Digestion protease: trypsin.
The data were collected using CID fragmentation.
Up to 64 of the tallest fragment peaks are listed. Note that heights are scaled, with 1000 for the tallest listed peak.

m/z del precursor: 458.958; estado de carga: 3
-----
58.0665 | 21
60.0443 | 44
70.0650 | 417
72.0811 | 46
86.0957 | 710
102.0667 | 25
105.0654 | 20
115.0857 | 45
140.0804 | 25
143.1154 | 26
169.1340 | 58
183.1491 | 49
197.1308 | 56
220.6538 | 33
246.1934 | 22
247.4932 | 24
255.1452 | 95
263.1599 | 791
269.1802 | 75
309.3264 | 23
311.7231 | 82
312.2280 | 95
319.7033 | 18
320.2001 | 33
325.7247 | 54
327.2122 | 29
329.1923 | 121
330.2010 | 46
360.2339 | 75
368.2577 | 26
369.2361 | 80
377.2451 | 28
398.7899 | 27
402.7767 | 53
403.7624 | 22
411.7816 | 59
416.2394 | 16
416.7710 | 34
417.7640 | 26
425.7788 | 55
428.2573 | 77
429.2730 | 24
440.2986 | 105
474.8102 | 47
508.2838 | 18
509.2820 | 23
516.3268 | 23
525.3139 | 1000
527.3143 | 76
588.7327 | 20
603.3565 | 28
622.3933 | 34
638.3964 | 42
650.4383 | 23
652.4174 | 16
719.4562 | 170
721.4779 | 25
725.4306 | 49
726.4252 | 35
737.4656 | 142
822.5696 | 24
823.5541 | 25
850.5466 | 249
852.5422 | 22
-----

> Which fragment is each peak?
Imm-S = 60.0443; Imm-P = 70.0650; Imm-V = 72.0811; Imm-L/I = 86.0957; a2 = 143.1154; b4++ = 220.6538; y2-NH3 = 255.1452; y5++ = 263.1599; b5++ = 269.1802; y6++ = 319.7033; b6++ = 325.7247; b3 = 327.2122; y3 = 329.1923; b7-H2O++ = 360.2339; b7++ = 369.2361; b8-H2O++ = 416.7710; b8++ = 425.7788; y4 = 428.2573; b4 = 440.2986; y5-NH3 = 508.2838; y5 = 525.3139; y6 = 638.3964; b6 = 650.4383; y12++ = 652.4174; b7-H2O = 719.4562; y7 = 725.4306; b7 = 737.4656; b8 = 850.5466

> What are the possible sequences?
AVRLPLSLPVGPR, probability 0.99

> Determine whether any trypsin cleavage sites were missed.
Uncut after R3; total 1.

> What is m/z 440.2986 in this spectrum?
The m/z 440.2986 peak is b4, meaning the first 4 residues (AVRL), charge 1+.

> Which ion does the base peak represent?
At m/z 525.3139 the ion is y5, which denotes the last 5 residues (PVGPR), charge 1+.

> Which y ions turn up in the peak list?
y3, y4, y5, y6, y7 and y12.